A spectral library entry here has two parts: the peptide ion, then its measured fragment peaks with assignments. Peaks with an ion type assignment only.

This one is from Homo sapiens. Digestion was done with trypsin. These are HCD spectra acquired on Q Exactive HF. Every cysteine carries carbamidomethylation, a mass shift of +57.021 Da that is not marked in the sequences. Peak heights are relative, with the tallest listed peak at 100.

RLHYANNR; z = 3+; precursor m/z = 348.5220
productMz: 136.08 height: 100 ion: immonium Y
productMz: 157.11 height: 6 ion: y1-18
productMz: 158.09 height: 5 ion: y1-17
productMz: 175.12 height: 23 ion: y1
productMz: 242.20 height: 12 ion: a2
productMz: 270.19 height: 20 ion: b2
productMz: 272.13 height: 5 ion: y2-17
productMz: 379.26 height: 16 ion: a3
productMz: 386.18 height: 4 ion: y3-17
productMz: 389.24 height: 4 ion: b3-18
productMz: 403.20 height: 14 ion: y3
productMz: 407.25 height: 43 ion: b3
productMz: 457.22 height: 5 ion: y4-17
productMz: 474.24 height: 44 ion: y4
productMz: 637.31 height: 17 ion: y5
Confidence: 0.99

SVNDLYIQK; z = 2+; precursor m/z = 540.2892
productMz: 129.10 height: 6 ion: y1-18
productMz: 130.09 height: 3 ion: y1-17
productMz: 136.08 height: 9 ion: immonium Y
productMz: 147.11 height: 5 ion: y1
productMz: 159.11 height: 100 ion: a2
productMz: 187.11 height: 15 ion: b2
productMz: 201.12 height: 1 ion: DL-28 internal
productMz: 202.08 height: 2 ion: ND-28 internal
productMz: 229.12 height: 2 ion: DL internal
productMz: 230.08 height: 10 ion: ND internal
productMz: 242.15 height: 5 ion: IQ internal
productMz: 249.16 height: 4 ion: LY-28 internal
productMz: 257.16 height: 9 ion: y2-18
productMz: 258.14 height: 14 ion: y2-17
productMz: 275.17 height: 11 ion: y2
productMz: 277.15 height: 6 ion: LY internal
productMz: 343.16 height: 26 ion: NDL internal
productMz: 388.26 height: 12 ion: y3
productMz: 392.18 height: 4 ion: DLY internal
productMz: 405.21 height: 2 ion: YIQ internal
productMz: 416.18 height: 2 ion: b4
productMz: 506.22 height: 11 ion: NDLY internal
productMz: 534.29 height: 1 ion: y4-17
productMz: 551.32 height: 12 ion: y4
productMz: 664.40 height: 7 ion: y5
productMz: 779.43 height: 5 ion: y6
productMz: 876.45 height: 4 ion: y7-17
productMz: 893.47 height: 17 ion: y7
Confidence: 0.99

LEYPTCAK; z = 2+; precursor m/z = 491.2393
productMz: 129.10 height: 6 ion: y1-18
productMz: 133.04 height: 5 ion: immonium C(cam)
productMz: 136.08 height: 61 ion: immonium Y
productMz: 147.11 height: 8 ion: y1
productMz: 171.11 height: 2 ion: PT-28 internal
productMz: 199.11 height: 4 ion: PT internal
productMz: 204.08 height: 3 ion: CA-28 internal
productMz: 215.14 height: 100 ion: a2
productMz: 218.15 height: 7 ion: y2
productMz: 232.08 height: 5 ion: CA internal
productMz: 233.13 height: 7 ion: YP-28 internal
productMz: 243.13 height: 65 ion: b2
productMz: 261.12 height: 4 ion: YP internal
productMz: 288.65 height: 5 ion: y5^2+
productMz: 341.13 height: 14 ion: PTC-18 internal
productMz: 359.14 height: 12 ion: PTC internal
productMz: 378.18 height: 31 ion: y3
productMz: 430.18 height: 13 ion: PTCA internal
productMz: 461.22 height: 3 ion: y4-18
productMz: 479.23 height: 22 ion: y4
productMz: 522.20 height: 3 ion: YPTC internal
productMz: 558.27 height: 9 ion: y5-18
productMz: 576.28 height: 87 ion: y5
productMz: 721.33 height: 7 ion: y6-18
productMz: 739.34 height: 44 ion: y6
productMz: 850.37 height: 6 ion: y7-18
productMz: 868.39 height: 8 ion: y7
Confidence: 0.99

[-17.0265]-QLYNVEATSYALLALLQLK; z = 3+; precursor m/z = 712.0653
productMz: 129.10 height: 6 ion: y1-18
productMz: 136.08 height: 100 ion: immonium Y
productMz: 147.11 height: 9 ion: y1
productMz: 157.13 height: 8 ion: AL-28 internal
productMz: 185.13 height: 13 ion: AL internal
productMz: 197.13 height: 7 ion: a2
productMz: 199.18 height: 7 ion: LL-28 internal
productMz: 227.18 height: 7 ion: LL internal
productMz: 242.15 height: 18 ion: LQ internal
productMz: 260.20 height: 18 ion: y2
productMz: 278.11 height: 40 ion: YN internal
productMz: 298.21 height: 18 ion: ALL internal
productMz: 355.23 height: 13 ion: LLQ internal
productMz: 360.19 height: 7 ion: a3
productMz: 370.25 height: 14 ion: y3-18
productMz: 371.23 height: 18 ion: y3-17
productMz: 388.19 height: 15 ion: b3
productMz: 388.26 height: 18 ion: y3
productMz: 411.30 height: 6 ion: LLAL internal
productMz: 426.27 height: 10 ion: ALLQ internal
productMz: 474.24 height: 8 ion: a4
productMz: 501.34 height: 33 ion: y4
productMz: 502.23 height: 22 ion: b4
productMz: 573.30 height: 9 ion: a5
productMz: 601.30 height: 60 ion: b5
productMz: 614.42 height: 36 ion: y5
productMz: 685.46 height: 70 ion: y6
productMz: 730.34 height: 14 ion: b6
productMz: 798.54 height: 45 ion: y7
productMz: 801.38 height: 10 ion: b7
productMz: 902.43 height: 6 ion: b8
productMz: 911.63 height: 22 ion: y8
productMz: 982.66 height: 17 ion: y9
Confidence: 0.99